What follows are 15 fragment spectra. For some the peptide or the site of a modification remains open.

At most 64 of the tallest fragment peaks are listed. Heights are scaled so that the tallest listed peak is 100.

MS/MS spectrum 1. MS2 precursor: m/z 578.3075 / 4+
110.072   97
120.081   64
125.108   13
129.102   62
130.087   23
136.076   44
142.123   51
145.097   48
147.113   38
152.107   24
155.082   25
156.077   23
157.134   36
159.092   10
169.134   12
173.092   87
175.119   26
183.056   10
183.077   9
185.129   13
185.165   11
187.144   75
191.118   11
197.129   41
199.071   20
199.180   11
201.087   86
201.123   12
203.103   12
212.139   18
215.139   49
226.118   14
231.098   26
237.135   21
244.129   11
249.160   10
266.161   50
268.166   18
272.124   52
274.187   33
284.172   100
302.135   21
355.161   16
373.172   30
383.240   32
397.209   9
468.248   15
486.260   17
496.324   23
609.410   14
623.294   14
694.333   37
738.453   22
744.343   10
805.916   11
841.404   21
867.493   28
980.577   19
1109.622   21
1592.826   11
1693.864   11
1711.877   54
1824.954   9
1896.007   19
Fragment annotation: y1 = 147.113 | y2 = 284.172 | y3 = 383.240 | y4 = 496.324 | y5 = 609.410 | y6 = 738.453 | y7 = 867.493 | y8 = 980.577 | y9 = 1109.622 | y13(2+) = 805.916 | y14 = 1711.877 | y15 = 1824.954 | y16 = 1896.007 | b2 = 215.139 | b5 = 486.260 | y1-18 = 129.102 | y1-17 = 130.087 | y2-18 = 266.161 | y13-18 = 1592.826 | y14-18 = 1693.864 | b2-18 = 197.129 | b3-18 = 268.166 | b4-18 = 397.209 | b5-18 = 468.248 | a2 = 187.144 | internal TA-28 = 145.097 | internal TA-18 = 155.082 | internal AI-28 = 157.134 | internal TA = 173.092 | internal AE-18 = 183.077 | internal AI = 185.129 | internal AE = 201.087 | internal TE-28 = 203.103 | internal TE = 231.098 | internal VH = 237.135 | internal DK = 244.129 | internal AEA = 272.124 | internal TAE = 302.135 | internal EDK-18 = 355.161 | internal EDK = 373.172 | imm H = 110.072
First choice: LTAEAITEEDKEIEELLVHK [0.99]
Calculated monoisotopic mass: 2309.2002 Da | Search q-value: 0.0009 | Source protein: non-specific serine/threonine protein kinase (LOC118281939, A0A2H1WZB5) | Residues whose order the peaks leave open: L1-T2, A3-E4, E8-K11

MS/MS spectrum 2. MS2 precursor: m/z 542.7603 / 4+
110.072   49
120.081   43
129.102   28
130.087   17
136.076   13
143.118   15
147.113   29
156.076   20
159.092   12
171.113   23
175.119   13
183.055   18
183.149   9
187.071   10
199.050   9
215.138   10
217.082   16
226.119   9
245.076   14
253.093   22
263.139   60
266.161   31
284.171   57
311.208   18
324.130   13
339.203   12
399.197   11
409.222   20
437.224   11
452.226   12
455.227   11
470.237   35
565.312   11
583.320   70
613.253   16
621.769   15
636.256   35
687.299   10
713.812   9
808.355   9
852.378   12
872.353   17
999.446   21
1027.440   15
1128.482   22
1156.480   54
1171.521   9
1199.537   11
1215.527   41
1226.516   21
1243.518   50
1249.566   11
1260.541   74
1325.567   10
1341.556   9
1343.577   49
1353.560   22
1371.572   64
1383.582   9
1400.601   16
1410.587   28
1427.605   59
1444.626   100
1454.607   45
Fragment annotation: y1 = 147.113 | y2 = 284.171 | y3 = 399.197 | y4 = 470.237 | y5 = 583.320 | b2 = 187.071 | b11 = 1243.518 | b12 = 1371.572 | y1-18 = 129.102 | y1-17 = 130.087 | y2-18 = 266.161 | y4-18 = 452.226 | y5-18 = 565.312 | b12-18 = 1353.560 | b13-18 = 1454.607 | a11 = 1215.527 | internal ADH = 324.130 | imm H = 110.072 | imm F = 120.081
First choice: GELTATNLFES[Phospho]QTILADHK [0.35]; else GELT[Phospho]ATNLFESQTILADHK [0.25]; else GELTAT[Phospho]NLFESQTILADHK [0.20]; else GELTATNLFESQT[Phospho]ILADHK [0.10]; else anything else [0.10]
Too few site-determining ions to place the modification firmly.

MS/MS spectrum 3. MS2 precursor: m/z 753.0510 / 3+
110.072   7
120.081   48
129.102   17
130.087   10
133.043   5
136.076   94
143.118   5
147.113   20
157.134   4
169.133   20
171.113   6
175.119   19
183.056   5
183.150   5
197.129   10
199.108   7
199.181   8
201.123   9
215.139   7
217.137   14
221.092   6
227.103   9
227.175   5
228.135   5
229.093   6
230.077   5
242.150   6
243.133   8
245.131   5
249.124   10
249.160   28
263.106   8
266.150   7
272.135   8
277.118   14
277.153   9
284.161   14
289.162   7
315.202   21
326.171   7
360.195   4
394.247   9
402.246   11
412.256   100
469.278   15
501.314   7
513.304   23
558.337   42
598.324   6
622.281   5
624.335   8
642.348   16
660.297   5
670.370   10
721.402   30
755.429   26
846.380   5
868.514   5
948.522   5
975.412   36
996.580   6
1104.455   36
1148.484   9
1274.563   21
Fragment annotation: y1 = 147.113 | y3 = 315.202 | y4 = 412.256 | y5 = 513.304 | y6 = 642.348 | y7 = 755.429 | y8 = 868.514 | y10 = 996.580 | b2 = 277.153 | b9 = 1148.484 | y1-18 = 129.102 | y1-17 = 130.087 | y2-17 = 201.123 | y4-18 = 394.247 | y6-18 = 624.335 | a2 = 249.160 | internal LG-28 = 143.118 | internal LG = 171.113 | internal IT-18 = 197.129 | internal TP = 199.108 | internal LL-28 = 199.181 | internal IT = 215.139 | internal LL = 227.175 | internal NI = 228.135 | internal NN = 229.093 | internal LGA = 242.150 | internal EL = 243.133 | internal TF = 249.124 | internal PPA = 266.150 | imm F = 120.081 | imm Y = 136.076
First choice: LYNNITFEELGALLETPPAK with an aluminium ion in place of three protons (+23.958 Da); the site is not settled [0.90]

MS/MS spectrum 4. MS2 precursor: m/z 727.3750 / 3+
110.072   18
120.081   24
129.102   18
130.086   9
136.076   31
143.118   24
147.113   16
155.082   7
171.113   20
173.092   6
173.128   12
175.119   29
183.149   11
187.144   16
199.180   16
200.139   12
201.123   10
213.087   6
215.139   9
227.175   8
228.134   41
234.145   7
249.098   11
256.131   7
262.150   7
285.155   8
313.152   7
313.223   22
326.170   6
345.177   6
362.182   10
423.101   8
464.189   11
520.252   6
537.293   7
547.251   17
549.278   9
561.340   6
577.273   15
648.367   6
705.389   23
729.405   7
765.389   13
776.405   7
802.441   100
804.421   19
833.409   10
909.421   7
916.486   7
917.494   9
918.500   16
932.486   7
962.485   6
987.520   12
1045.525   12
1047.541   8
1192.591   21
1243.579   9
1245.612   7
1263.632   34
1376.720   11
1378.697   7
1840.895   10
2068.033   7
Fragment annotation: y1 = 175.119 | y2 = 262.150 | y5 = 561.340 | y6 = 648.367 | y7 = 705.389 | y8 = 802.441 | y10 = 1045.525 | y11 = 1192.591 | y12 = 1263.632 | y13 = 1376.720 | b2 = 171.113 | b3 = 228.134 | y12-18 = 1245.612 | a2 = 143.118 | a3 = 200.139 | internal GP = 155.082 | internal SL-28 = 173.128 | internal SL = 201.123 | internal PD = 213.087 | internal GGIG = 285.155 | internal GSSL = 345.177 | internal PDGHI = 520.252 | imm H = 110.072 | imm F = 120.081
First choice: IGGIGPDGHIAFNEPGSSLVSR [0.98]
Calculated monoisotopic mass: 2179.1022 Da | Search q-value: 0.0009 | Residues whose order the peaks leave open: I1-G2, I4-H9, N13-E14, S18-V20

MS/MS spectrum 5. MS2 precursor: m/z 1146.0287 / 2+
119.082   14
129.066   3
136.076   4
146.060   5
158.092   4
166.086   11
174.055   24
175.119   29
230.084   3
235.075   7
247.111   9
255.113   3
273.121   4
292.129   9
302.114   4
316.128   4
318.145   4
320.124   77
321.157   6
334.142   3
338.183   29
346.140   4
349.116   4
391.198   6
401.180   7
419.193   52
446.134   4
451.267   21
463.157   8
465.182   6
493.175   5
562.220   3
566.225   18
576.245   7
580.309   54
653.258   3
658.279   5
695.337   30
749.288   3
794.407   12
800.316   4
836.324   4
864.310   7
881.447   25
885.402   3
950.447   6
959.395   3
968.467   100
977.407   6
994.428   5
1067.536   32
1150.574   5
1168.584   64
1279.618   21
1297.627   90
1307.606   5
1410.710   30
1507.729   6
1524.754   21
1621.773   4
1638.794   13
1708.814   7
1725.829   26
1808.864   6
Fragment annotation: y1 = 175.119 | y2 = 338.183 | y3 = 451.267 | y4 = 580.309 | y5 = 695.337 | y6 = 794.407 | y8 = 968.467 | y9 = 1067.536 | y10 = 1168.584 | y11 = 1297.627 | y12 = 1410.710 | y13 = 1524.754 | y14 = 1638.794 | y15 = 1725.829 | b2 = 320.124 | b3 = 419.193 | b4 = 566.225 | b5 = 653.258 | b8 = 994.428 | y1-17 = 158.092 | y2-17 = 321.157 | y10-18 = 1150.574 | y11-18 = 1279.618 | y13-17 = 1507.729 | y14-17 = 1621.773 | y15-17 = 1708.814 | y16-64 = 1808.864 | b2-18 = 302.114 | b3-18 = 401.180 | b6-18 = 749.288 | b8-17 = 977.407 | a2 = 292.129 | a3 = 391.198 | internal M[Oxidation]S = 235.075 | internal VM[Oxidation] = 247.111 | internal SNN = 316.128 | internal W[Dioxidation]V = 318.145 | internal VM[Oxidation]S = 334.142 | internal M[Oxidation]SN = 349.116 | internal M[Oxidation]SNN = 463.157 | internal W[Dioxidation]VM[Oxidation] = 465.182 | imm Y = 136.076
First choice: TW[Dioxidation]VM[Oxidation]SNNIETVSSVDEIYR [0.90]
Calculated monoisotopic mass: 2290.0423 Da | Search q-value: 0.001 | Source protein: COP9 signalosome complex subunit 5 (LOC118267055, A0A2H1WVA7) | Residues whose order the peaks leave open: T1-W2

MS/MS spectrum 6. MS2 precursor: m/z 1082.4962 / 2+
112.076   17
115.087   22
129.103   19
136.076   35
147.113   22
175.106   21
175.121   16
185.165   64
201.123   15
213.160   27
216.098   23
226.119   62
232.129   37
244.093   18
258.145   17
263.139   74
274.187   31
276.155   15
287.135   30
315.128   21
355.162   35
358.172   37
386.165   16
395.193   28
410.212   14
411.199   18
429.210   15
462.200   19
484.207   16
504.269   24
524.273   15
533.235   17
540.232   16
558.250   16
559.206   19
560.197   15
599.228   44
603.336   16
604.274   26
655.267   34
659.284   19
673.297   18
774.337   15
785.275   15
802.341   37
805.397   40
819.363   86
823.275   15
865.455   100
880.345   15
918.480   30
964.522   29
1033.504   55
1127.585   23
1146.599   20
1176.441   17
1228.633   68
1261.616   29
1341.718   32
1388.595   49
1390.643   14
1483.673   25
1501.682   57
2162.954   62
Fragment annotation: y1 = 175.121 | y2 = 274.187 | y7 = 865.455 | y8 = 964.522 | y9 = 1127.585 | y10 = 1228.633 | y11 = 1341.718 | b7 = 823.275 | imm Y = 136.076
First choice: N[Deamidated]GDEENYITYVPLEHDVR [0.70]; else NGDEEN[Deamidated]YITYVPLEHDVR [0.10]; else anything else [0.20]
Too few site-determining ions to place the modification firmly.

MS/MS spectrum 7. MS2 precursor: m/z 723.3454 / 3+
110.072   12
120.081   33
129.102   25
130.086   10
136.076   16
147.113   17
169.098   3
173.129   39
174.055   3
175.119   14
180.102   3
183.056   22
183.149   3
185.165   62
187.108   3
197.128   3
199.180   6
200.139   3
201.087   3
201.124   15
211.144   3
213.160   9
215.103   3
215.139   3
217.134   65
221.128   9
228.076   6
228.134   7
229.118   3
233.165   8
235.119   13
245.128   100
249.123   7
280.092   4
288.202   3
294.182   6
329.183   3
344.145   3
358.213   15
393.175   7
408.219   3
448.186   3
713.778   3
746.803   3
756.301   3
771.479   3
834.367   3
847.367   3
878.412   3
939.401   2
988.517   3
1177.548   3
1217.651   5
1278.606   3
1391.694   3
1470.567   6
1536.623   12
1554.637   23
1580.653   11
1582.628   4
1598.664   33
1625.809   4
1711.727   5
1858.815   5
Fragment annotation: y1 = 147.113 | y2 = 294.182 | y15 = 1598.664 | y17 = 1858.815 | b2 = 213.160 | y1-18 = 129.102 | y1-17 = 130.086 | y15-18 = 1580.653 | y16-18(2+) = 847.367 | a2 = 185.165 | internal LPF = 358.213 | internal SGFT = 393.175 | imm F = 120.081
First choice: VLPFIPTASTSDSGFTTNFK + a calcium ion in place of two protons (+37.947 Da) (site open) [0.40]; else anything else [0.60]

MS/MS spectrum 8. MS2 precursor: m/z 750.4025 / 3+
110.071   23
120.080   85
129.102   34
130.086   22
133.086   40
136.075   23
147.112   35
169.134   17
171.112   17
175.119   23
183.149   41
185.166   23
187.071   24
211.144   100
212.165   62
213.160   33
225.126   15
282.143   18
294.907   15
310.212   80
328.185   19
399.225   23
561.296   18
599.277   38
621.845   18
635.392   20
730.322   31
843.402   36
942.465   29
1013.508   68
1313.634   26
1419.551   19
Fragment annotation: y1 = 147.112 | y5 = 599.277 | y6 = 730.322 | y7 = 843.402 | y8 = 942.465 | y9 = 1013.508 | b2 = 187.071 | y1-18 = 129.102 | y1-17 = 130.086 | b3-18 = 282.143 | internal PLV = 310.212 | internal LVD = 328.185 | internal LVDA = 399.225 | imm H = 110.071
First choice: EGLDPLVLVDAIAVIMGHEEK picked at isotope +1 [0.90]
Calculated monoisotopic mass: 2247.1821 Da | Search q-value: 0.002 | Residues whose order the peaks leave open: E1-G2, L3-I12, G17-E20

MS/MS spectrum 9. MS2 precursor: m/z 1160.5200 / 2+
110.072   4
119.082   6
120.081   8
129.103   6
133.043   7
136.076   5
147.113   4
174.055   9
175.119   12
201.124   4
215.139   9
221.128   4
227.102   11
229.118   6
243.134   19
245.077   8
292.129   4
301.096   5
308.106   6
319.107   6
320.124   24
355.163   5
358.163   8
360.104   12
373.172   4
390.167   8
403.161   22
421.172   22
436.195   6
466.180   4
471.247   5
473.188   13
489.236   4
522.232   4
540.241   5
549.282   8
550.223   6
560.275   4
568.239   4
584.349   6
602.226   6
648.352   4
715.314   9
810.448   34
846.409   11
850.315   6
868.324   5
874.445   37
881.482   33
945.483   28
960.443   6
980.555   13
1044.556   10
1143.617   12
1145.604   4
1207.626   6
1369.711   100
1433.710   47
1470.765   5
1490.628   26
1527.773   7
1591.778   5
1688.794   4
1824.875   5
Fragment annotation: y1 = 147.113 | y8 = 846.409 | y9 = 960.443 | b2 = 243.134 | b4 = 471.247 | b6 = 715.314 | y1-18 = 129.103 | y2-17 = 201.124 | a2 = 215.139
First choice: IEIDEDLPEMGDNPAEMEAAK picked at isotope +3 [0.80]; else anything else [0.20]

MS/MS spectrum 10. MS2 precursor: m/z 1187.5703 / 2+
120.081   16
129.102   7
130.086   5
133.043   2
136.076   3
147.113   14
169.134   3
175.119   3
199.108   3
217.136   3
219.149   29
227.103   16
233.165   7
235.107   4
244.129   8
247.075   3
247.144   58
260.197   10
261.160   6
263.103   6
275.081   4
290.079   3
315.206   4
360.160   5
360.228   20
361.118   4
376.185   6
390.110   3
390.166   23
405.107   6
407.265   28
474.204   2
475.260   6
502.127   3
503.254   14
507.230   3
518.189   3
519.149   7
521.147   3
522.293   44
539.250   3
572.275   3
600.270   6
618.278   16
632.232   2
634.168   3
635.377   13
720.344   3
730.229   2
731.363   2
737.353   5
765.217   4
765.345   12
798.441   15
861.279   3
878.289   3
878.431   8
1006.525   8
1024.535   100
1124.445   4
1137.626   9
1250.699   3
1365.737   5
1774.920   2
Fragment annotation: y1 = 147.113 | y2 = 260.197 | y3 = 407.265 | y4 = 522.293 | y5 = 635.377 | y6 = 798.441 | y8 = 1024.535 | y9 = 1137.626 | y10 = 1250.699 | y11 = 1365.737 | b2 = 247.144 | b3 = 360.228 | b6 = 720.344 | b9 = 1124.445 | y1-18 = 129.102 | y1-17 = 130.086 | y8-18 = 1006.525 | a2 = 219.149 | internal PE-28 = 199.108 | internal PE = 227.103 | internal FI-28 = 233.165 | internal N[Deamidated]F-28 = 235.107 | internal MD = 247.075 | internal FI = 261.160 | internal N[Deamidated]F = 263.103 | internal NC[Carbamidomethyl] = 275.081 | internal C[Carbamidomethyl]E = 290.079 | internal IMD = 360.160 | internal MDN = 361.118 | internal LN[Deamidated]F = 376.185 | internal DNC[Carbamidomethyl] = 390.110 | internal PEY = 390.166 | internal C[Carbamidomethyl]ED = 405.107 | internal IMDN = 474.204 | internal IPEY = 503.254 | internal FIMD = 507.230 | internal C[Carbamidomethyl]EDL = 518.189 | internal DNC[Carbamidomethyl]E = 519.149 | internal MDNC[Carbamidomethyl] = 521.147 | internal YLN[Deamidated]F = 539.250 | internal PEYLN[Deamidated] = 618.278 | internal PEYLN[Deamidated]F = 765.345 | imm F = 120.081 | imm C(cam) = 133.043 | imm Y = 136.076
First choice: VFIMDNC[Carbamidomethyl]EDLIPEYLN[Deamidated]FIK [0.99]
Calculated monoisotopic mass: 2373.1273 Da | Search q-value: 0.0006 | Residues whose order the peaks leave open: V1-F2, M4-N6, C7-E8, P12-E13

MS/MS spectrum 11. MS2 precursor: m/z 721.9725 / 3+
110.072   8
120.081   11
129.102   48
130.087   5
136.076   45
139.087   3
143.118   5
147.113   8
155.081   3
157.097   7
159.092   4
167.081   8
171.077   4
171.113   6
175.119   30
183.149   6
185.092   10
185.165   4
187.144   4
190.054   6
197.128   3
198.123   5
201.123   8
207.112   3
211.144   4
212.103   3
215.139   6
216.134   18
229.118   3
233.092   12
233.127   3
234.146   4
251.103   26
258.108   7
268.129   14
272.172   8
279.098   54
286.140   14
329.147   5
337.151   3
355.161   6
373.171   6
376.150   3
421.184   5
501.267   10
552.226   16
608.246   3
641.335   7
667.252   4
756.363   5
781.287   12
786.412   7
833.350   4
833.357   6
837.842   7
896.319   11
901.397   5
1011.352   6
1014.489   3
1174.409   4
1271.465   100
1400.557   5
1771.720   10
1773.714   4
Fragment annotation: y1 = 175.119 | y3 = 421.184 | y4 = 552.226 | y5 = 667.252 | y6 = 781.287 | y7 = 896.319 | y8 = 1011.352 | y9 = 1174.409 | y10 = 1271.465 | y14(2+) = 837.842 | y15 = 1771.720 | b2 = 279.098 | a2 = 251.103 | internal PS-28 = 157.097 | internal PS-18 = 167.081 | internal LP-28 = 183.149 | internal PS = 185.092 | internal SK-18 = 198.123 | internal DL-28 = 201.123 | internal LP = 211.144 | internal SK = 216.134 | internal DL = 229.118 | internal PST-18 = 268.129 | internal PST = 286.140 | internal PSTS = 373.171 | internal PYD = 376.150 | internal PSTSK = 501.267 | imm Y = 136.076
First choice: YDLPSTSKPYDDNDMMDR picked at isotope +1 [0.99]
Calculated monoisotopic mass: 2161.8932 Da | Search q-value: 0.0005 | Residues whose order the peaks leave open: Y1-D2, S5-K8, M16-D17

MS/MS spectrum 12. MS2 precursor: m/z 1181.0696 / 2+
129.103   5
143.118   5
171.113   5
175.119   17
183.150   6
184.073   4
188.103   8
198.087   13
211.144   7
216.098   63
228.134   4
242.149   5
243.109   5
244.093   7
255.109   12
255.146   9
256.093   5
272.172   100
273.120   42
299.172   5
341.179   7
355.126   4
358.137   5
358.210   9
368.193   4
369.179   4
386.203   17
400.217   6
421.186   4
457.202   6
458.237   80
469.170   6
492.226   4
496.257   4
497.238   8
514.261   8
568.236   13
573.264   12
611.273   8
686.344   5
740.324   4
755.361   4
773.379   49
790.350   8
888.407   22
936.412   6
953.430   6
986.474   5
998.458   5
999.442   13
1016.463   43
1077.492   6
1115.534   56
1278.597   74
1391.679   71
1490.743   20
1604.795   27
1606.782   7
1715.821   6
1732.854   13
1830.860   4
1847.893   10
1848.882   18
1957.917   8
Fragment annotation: y1 = 175.119 | y2 = 272.172 | y4 = 458.237 | y5 = 573.264 | y6 = 686.344 | y7 = 773.379 | y8 = 888.407 | y9 = 1016.463 | y10 = 1115.534 | y11 = 1278.597 | y12 = 1391.679 | y13 = 1490.743 | y14 = 1604.795 | y15 = 1732.854 | y16 = 1847.893 | b2 = 216.098 | b3 = 273.120 | b4 = 386.203 | b5 = 514.261 | y2-17 = 255.146 | y7-18 = 755.361 | y9-18 = 998.458 | y9-17 = 999.442 | y15-17 = 1715.821 | y16-17 = 1830.860 | y17-18 = 1957.917 | b2-18 = 198.087 | b3-18 = 255.109 | b3-17 = 256.093 | b4-18 = 368.193 | b4-17 = 369.179 | b5-18 = 496.257 | b5-17 = 497.238 | b6-18 = 611.273 | b7-17 = 740.324 | b9-17 = 953.430 | a2 = 188.103 | a4 = 358.210 | internal GL-28 = 143.118 | internal GL = 171.113 | internal VQ = 228.134 | internal LQ = 242.149 | internal QN = 243.109 | internal QN[Deamidated] = 244.093 | internal GLQ = 299.172 | internal N[Deamidated]QN = 358.137 | internal TGLQ = 400.217 | internal N[Deamidated]QNV = 457.202 | y16 iso1 = 1848.882
First choice: NTGLQN[Deamidated]QNVLYVQDSLDGEPR [0.99]
Calculated monoisotopic mass: 2360.1244 Da | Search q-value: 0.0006 | Residues whose order the peaks leave open: N1-T2, G18-E19

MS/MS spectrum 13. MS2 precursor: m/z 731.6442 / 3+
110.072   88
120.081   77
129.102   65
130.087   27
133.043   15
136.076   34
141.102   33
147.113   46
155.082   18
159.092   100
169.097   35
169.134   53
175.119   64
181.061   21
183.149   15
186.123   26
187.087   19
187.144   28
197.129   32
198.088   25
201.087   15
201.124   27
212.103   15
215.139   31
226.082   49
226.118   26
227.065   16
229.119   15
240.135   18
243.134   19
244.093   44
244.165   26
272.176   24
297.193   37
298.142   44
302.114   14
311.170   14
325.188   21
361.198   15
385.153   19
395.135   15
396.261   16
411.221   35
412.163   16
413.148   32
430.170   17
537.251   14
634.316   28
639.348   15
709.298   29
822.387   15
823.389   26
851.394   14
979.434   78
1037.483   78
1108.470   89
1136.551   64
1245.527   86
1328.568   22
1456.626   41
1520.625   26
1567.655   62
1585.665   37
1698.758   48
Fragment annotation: y1 = 175.119 | y2 = 361.198 | y4 = 634.316 | y7 = 979.434 | y8 = 1108.470 | y9 = 1245.527 | y12 = 1520.625 | b2 = 244.093 | b3 = 430.170 | y10-64 = 1328.568 | y12-64 = 1456.626 | y13-64 = 1585.665 | y14-64 = 1698.758 | b2-18 = 226.082 | b2-17 = 227.065 | b3-18 = 412.163 | b3-17 = 413.148 | imm H = 110.072 | imm C(cam) = 133.043 | imm W = 159.092
First choice: QDWIEGAM[Oxidation]HEESEC[Carbamidomethyl]LWR picked at isotope +1 [0.99]
Calculated monoisotopic mass: 2190.9099 Da | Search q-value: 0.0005 | Source protein: SFRICE_003915 (SFRICE_003915, A0A2H1V5Y6) | Residues whose order the peaks leave open: Q1-D2, I4-E5, G6-M8, E11-E13, C14-L15

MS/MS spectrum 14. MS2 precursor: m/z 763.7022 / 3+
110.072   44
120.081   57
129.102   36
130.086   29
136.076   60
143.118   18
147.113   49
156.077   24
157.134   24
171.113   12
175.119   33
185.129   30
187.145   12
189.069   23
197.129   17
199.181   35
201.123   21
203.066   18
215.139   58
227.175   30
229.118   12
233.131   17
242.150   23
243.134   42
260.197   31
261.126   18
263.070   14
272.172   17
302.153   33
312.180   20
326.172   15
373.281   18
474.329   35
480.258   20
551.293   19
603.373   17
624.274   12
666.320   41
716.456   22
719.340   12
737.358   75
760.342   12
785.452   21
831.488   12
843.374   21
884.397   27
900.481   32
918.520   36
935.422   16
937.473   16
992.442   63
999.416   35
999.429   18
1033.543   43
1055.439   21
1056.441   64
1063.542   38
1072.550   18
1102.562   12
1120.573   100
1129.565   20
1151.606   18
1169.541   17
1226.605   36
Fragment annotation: y1 = 147.113 | y2 = 260.197 | y3 = 373.281 | y3(2+) = 187.145 | y4 = 474.329 | y5 = 603.373 | y6 = 716.456 | y7 = 831.488 | y8 = 918.520 | y9 = 1033.543 | y10 = 1120.573 | b2 = 185.129 | b5 = 480.258 | b6 = 551.293 | b7 = 666.320 | b8 = 737.358 | b9 = 884.397 | b10 = 999.416 | b11 = 1056.441 | y1-18 = 129.102 | y1-17 = 130.086 | y10-18 = 1102.562 | b10-64 = 935.422 | b11-64 = 992.442 | a2 = 157.134 | internal GL-28 = 143.118 | internal GL = 171.113 | internal TL-18 = 197.129 | internal LL-28 = 199.181 | internal LS = 201.123 | internal SD = 203.066 | internal TL = 215.139 | internal LL = 227.175 | internal DL = 229.118 | internal LE = 243.134 | internal M[Oxidation]D = 263.070 | imm H = 110.072
First choice: IASHAADAM[Oxidation]DGLSDSDLETLLK [0.99]
Calculated monoisotopic mass: 2288.0842 Da | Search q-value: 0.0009 | Residues whose order the peaks leave open: I1-A2, S3-A5

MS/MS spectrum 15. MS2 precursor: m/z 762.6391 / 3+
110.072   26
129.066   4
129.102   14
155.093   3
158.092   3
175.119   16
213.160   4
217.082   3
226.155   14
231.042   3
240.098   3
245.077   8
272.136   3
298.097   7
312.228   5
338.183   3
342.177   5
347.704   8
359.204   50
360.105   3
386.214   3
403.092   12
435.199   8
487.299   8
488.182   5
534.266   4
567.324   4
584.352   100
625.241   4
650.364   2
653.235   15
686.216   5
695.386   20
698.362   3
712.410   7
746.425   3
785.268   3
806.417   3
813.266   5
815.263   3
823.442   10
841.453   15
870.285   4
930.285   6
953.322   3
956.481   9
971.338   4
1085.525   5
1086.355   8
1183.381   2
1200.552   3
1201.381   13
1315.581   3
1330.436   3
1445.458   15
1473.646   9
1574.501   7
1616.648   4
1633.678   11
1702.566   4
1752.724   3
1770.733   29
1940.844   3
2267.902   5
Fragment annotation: y1 = 175.119 | y3 = 359.204 | y4 = 487.299 | y5 = 584.352 | y6 = 712.410 | y7 = 841.453 | y8 = 956.481 | y9 = 1085.525 | y10 = 1200.552 | y11 = 1315.581 | y13 = 1473.646 | y14 = 1633.678 | y15 = 1770.733 | y17 = 1940.844 | b2 = 231.042 | b4 = 403.092 | b6 = 653.235 | b7 = 813.266 | b8 = 870.285 | b9 = 971.338 | b10 = 1086.355 | b11 = 1201.381 | b12 = 1330.436 | b13 = 1445.458 | b14 = 1574.501 | b15 = 1702.566 | y1-17 = 158.092 | y3-17 = 342.177 | y5-17 = 567.324 | y6-17 = 695.386 | y6-18(2+) = 347.704 | y7-18 = 823.442 | y14-17 = 1616.648 | y15-18 = 1752.724 | b9-18 = 953.322 | b11-18 = 1183.381 | a6 = 625.241 | a7 = 785.268 | internal TD = 217.082 | internal PK = 226.155 | internal DE = 245.077 | internal HC[Carbamidomethyl] = 298.097 | internal DDE = 360.105 | imm H = 110.072
First choice: C[Pyro-carbamidomethyl]SDGIHC[Carbamidomethyl]GTDDEDEQPKPSR [0.75]; else anything else [0.25]

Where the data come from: The study's record names Spodoptera frugiperda and Trichoplusia ni. For digestion, trypsin was used. Peaks come from MaxQuant's processed lists, in which most multiply charged fragments are given as 1+.